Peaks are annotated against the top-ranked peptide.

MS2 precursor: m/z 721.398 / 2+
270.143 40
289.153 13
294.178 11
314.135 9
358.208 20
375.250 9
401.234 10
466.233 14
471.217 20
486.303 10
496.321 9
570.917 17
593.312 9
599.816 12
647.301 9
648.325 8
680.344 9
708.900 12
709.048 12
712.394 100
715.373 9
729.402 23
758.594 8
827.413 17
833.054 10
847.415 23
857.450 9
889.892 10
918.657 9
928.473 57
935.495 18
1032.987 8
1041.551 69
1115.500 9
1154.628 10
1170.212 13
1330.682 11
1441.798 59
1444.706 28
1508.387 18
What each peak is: y7 at 712.394 | y10 at 1041.551 | y9 at 928.473 | b3-H2O at 270.143 | y4 at 358.208 | y8 at 827.413 | y11 at 1154.628 | y5 at 486.303 | b4 at 401.234 | b5-H2O at 496.321
Potential peptides:
1. SSLIITDPEKGPGK | 0.99
Explained intensity: 44% | Backbone bonds with an ion: 7 of 13 | Protein match: Ankyrin repeat domain-containing protein 45 (Ankrd45, Q810N6) | Measured neutral mass: 1440.781 Da | Stretches of unproven order: S1-L3, P8-E9, G11-K14

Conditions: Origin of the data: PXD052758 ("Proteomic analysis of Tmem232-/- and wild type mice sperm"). Species: Mus musculus. Experimental condition: material: sperm from caudal epididymis; time: 8 weeks old; multiplexed genotypes: Tmem232 knockout and wild type. The digest was prepared with trypsin. Acquisition instrument: timsTOF Pro. These are deconvoluted peaks, so an ion of higher charge, the precursor included, can appear at its 1+ m/z.